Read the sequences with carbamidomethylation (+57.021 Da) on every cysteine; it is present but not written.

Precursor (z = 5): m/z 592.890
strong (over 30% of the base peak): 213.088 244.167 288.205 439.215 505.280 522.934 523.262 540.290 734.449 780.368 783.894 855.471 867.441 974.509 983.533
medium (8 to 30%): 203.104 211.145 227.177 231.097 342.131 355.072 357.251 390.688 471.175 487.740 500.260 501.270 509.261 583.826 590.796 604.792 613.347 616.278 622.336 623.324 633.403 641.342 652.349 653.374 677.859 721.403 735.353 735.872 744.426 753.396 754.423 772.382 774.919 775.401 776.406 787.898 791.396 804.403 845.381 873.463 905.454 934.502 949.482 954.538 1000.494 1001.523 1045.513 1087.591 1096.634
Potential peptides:
#1 GEPGERGPP[Oxidation]GP[Oxidation]PAYPDEELQTTLHDIR - less likely
#2 GEP[Oxidation]GERGPP[Oxidation]GPPAYPDEELQTTLHDIR - less likely
#3 GEPGERGPP[Oxidation]GPP[Oxidation]AYPDEELQTTLHDIR - less likely
The fragments leave the site open.
Neutral mass: 2959.414 Da
Assignments, assuming the first:
ion	m/z
y2	288.21
y4	540.29
y5	653.37
y6	754.42
y7	855.47
y8	983.53
y11^2	677.86
y13^2	783.89
y13^3	522.93
y16^2	949.48
b8	780.37
b8^2	390.69
y4-NH3	523.26
internal PDE	342.13
internal PDEE	471.18

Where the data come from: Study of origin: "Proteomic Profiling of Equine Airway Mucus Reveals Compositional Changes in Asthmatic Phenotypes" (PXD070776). Origin (species): Equus caballus. Experimental condition: material: airway mucus from bronchoalveolar lavage fluid; extract: Alcian Blue precipitated mucus pellet, FASP tryptic digest. The digestion used trypsin. Mass spectrometer Q Exactive HF, fragmentation HCD.